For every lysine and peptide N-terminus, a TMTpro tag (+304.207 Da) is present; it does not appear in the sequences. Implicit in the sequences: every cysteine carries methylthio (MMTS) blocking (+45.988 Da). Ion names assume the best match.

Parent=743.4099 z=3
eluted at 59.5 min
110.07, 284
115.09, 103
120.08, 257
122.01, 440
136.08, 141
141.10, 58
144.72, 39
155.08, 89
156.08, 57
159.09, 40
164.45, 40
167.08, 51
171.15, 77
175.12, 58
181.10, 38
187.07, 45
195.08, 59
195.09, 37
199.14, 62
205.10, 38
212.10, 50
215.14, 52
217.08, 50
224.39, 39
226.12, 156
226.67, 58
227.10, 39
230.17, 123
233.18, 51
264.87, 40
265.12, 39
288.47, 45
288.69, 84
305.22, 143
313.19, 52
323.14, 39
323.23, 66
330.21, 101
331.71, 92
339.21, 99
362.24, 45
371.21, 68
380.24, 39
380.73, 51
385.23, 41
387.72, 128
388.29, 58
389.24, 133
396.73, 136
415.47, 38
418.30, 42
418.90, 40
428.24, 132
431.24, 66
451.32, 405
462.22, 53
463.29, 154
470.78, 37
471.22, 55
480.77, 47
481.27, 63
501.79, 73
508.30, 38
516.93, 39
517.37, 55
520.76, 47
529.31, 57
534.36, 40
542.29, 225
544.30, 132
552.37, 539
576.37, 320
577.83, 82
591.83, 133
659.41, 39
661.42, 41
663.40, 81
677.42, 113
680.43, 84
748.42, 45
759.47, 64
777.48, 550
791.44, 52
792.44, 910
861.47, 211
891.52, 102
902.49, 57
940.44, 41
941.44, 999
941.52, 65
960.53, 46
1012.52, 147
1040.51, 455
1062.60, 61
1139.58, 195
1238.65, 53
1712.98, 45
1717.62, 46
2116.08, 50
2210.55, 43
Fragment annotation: int VV-CO (171.15), int VV (199.14), int NP (212.10), int TL (215.14), int TD (217.08), int PQ (226.12), tag ion (305.22), int VVN (313.19), y3-H2O++ (331.71), b1 (362.24), y4-H2O++ (380.24), y4-NH3++ (380.73), y4++ (389.24), y1 (451.32), b2 (463.29), y2-H2O (534.36), y2 (552.37), b3 (576.37), b4-H2O (659.41), y3-NH3 (663.40), b4 (677.42), y3 (680.43), y4-H2O (759.47), y4 (777.48), b5 (792.44), y5 (891.52), b6 (941.44), a7 (1012.52), b7 (1040.51), b8 (1139.58), b9 (1238.65)
Leading candidate: GTLTDCVVVVNPQTK
P(correct): 99%
Close rivals: none close
Mods: only the fixed ones
Calculated monoisotopic mass: 2227.2202 Da
Precursor error: -5.5 ppm
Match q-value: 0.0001
Observed mass: 2227.208 Da

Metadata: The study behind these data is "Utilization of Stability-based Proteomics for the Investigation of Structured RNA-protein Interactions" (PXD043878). Species: Homo sapiens. Conditions of this sample: strain: LNCaP; material: nuclear lysate. Proteolytic enzyme: trypsin. Acquired on Orbitrap Exploris 480 with HCD.